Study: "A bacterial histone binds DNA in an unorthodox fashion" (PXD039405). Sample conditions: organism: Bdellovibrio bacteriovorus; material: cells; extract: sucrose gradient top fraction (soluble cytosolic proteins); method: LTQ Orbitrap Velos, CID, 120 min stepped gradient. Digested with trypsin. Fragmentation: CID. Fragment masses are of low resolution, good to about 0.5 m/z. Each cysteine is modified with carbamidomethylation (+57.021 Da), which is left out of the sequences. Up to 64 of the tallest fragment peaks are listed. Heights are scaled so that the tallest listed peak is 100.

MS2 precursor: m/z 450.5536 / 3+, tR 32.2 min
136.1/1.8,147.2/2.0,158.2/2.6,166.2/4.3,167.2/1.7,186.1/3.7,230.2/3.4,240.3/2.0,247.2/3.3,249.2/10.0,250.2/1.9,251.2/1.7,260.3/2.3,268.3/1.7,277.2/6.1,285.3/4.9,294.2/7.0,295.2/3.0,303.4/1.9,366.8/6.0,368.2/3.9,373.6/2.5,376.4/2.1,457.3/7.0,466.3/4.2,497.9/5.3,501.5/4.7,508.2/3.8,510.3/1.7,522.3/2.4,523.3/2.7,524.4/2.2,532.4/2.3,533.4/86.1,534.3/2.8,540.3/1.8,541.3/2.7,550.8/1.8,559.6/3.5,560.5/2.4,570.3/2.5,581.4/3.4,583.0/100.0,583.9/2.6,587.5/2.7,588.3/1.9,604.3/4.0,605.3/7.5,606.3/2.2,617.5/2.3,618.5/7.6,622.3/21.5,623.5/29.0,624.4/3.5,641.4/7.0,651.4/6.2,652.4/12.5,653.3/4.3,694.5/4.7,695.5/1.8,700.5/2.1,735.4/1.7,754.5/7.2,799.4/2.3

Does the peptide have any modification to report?
Yes. On the peptide: oxidation on M5.

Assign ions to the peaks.
147.2 → y1
532.4 → y4
366.8 → y6^2
497.9 → y8^2
533.4 → y9^2
583.0 → y10^2
186.1 → b2
158.2 → a2

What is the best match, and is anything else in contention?
NAVAM(ox)DSLNDRK
Assignment confidence: almost certain, 99%

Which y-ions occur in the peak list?
y1, y4, y6, y8, y9 and y10.

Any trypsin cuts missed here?
Uncut after R11; total 1.